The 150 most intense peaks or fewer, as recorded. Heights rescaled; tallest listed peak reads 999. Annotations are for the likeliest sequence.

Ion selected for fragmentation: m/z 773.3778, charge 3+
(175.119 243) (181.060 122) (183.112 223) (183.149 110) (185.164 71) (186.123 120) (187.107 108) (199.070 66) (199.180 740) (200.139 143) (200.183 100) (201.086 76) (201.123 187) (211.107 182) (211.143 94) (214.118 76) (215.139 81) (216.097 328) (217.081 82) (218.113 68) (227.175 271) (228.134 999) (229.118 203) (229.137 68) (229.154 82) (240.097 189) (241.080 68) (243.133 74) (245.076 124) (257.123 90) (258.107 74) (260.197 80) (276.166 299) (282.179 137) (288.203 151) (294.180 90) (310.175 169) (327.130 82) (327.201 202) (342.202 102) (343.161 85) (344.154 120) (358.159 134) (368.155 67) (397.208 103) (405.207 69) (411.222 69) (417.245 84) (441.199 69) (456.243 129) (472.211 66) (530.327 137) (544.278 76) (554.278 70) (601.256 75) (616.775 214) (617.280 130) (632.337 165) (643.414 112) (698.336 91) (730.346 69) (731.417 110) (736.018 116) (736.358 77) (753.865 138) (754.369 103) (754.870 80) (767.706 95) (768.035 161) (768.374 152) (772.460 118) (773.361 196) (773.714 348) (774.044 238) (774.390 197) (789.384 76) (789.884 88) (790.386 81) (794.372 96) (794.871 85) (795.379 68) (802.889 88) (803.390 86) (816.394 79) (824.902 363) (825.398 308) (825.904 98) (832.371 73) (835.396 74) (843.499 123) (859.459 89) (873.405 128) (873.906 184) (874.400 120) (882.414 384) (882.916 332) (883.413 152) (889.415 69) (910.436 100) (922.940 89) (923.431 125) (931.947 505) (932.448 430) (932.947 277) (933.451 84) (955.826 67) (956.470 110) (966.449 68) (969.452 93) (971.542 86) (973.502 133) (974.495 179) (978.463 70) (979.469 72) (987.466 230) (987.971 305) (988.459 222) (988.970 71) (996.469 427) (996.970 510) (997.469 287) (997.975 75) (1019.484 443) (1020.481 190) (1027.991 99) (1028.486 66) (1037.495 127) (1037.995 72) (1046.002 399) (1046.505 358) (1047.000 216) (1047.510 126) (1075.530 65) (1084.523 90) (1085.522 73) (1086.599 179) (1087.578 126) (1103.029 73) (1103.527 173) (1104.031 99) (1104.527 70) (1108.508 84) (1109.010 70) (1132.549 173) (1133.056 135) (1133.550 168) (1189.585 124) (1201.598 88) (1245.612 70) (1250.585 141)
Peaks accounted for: [(228.134, "b2"), (996.970, "y18 2+ isotope"), (931.947, "y17 2+"), (932.448, "y17 2+ isotope"), (996.469, "y18 2+"), (1046.002, "y19 2+"), (882.414, "y16 2+"), (824.902, "y15 2+"), (1046.505, "y19 2+ isotope"), (882.916, "y16 2+ isotope"), (825.398, "y15 2+ isotope"), (987.971, "y18-NH3 2+"), (276.166, "y2"), (997.469, "y18 2+ 2nd isotope"), (932.947, "y17 2+ 2nd isotope"), (175.119, "y1"), (987.466, "y18-H2O 2+"), (1047.000, "y19 2+ 2nd isotope"), (229.118, "VE internal"), (327.201, "b3"), (201.123, "VE-CO internal"), (873.906, "y16-NH3 2+"), (211.107, "b2-NH3"), (1086.599, "y9"), (1103.527, "y20 2+ isotope"), (310.175, "b3-NH3"), (632.337, "y5"), (768.035, "prec-NH3 3+ isotope"), (768.374, "prec-NH3 3+ 2nd isotope"), (883.413, "y16 2+ 2nd isotope"), (200.139, "a2"), (753.865, "y13 2+"), (973.502, "y8"), (456.243, "b4"), (873.405, "y16-H2O 2+"), (1037.495, "y19-NH3 2+"), (1047.510, "y19 2+ 3rd isotope"), (923.431, "y17-NH3 2+"), (874.400, "y16-NH3 2+ isotope"), (186.123, "NV-CO internal"), (956.470, "y8-NH3"), (754.369, "y13 2+ isotope"), (1104.031, "y20 2+ 2nd isotope"), (825.904, "y15 2+ 2nd isotope"), (767.706, "prec-NH3 3+"), (859.459, "y7"), (922.940, "y17-H2O 2+"), (789.884, "y14 2+ isotope"), (343.161, "NVE internal"), (933.451, "y17 2+ 3rd isotope"), (790.386, "y14 2+ 2nd isotope"), (754.870, "y13 2+ 2nd isotope"), (816.394, "y15-NH3 2+"), (214.118, "NV internal"), (789.384, "y14 2+"), (997.975, "y18 2+ 3rd isotope"), (258.107, "DAA internal"), (1103.029, "y20 2+"), (1037.995, "y19-NH3 2+ isotope"), (1104.527, "y20 2+ 3rd isotope"), (405.207, "y3"), (229.137, "b2 isotope")]
Possible peptides:
1. LNVEVDAAPAVDLNQVLNETR with a calcium ion in place of two protons (+37.947 Da); the site is not settled (fairly high)
Protein match: Keratin, type I cuticular Ha3-II (KRT33B, Q14525) | Residues: 209-229 | Protein's organism: Homo sapiens

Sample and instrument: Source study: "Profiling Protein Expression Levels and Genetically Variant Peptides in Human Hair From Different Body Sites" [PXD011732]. Organism(s): Homo sapiens. The protein sample was treated with trypsin for digestion. Measured on Q Exactive (HCD).